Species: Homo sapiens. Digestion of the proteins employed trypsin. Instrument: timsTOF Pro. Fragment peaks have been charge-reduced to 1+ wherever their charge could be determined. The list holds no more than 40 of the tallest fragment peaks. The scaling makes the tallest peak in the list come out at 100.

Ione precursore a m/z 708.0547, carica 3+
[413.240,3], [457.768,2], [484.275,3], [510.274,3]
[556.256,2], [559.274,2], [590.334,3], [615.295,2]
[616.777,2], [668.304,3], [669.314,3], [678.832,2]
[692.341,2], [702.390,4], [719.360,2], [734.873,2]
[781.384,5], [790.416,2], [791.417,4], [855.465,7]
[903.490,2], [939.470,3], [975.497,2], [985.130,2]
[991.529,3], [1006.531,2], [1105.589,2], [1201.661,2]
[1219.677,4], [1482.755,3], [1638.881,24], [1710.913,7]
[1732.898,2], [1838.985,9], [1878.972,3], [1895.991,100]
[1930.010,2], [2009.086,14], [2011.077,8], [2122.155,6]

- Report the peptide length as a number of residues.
  A total of 20 residues.

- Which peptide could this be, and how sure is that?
  LLGEAPSLHTLSLAENSLTR
Confidence: 0.99

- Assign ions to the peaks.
  413.240 b4 | 484.275 b5 | 510.274 b10++ | 590.334 y5 | 702.390 b14++ | 719.360 y6 | 790.416 y7 | 855.465 y16++ | 903.490 y8 | 1201.661 b12-H2O | 1219.677 b12 | 1638.881 y15 | 1838.985 y17 | 1878.972 y18-NH3 | 1895.991 y18 | 1930.010 b19-H2O | 2009.086 y19 | 2122.155 p

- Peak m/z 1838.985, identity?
  The peak at m/z 1838.985 is assigned to y17, which represents the last 17 residues (EAPSLHTLSLAENSLTR), charge 1+.

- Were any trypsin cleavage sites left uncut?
  None present.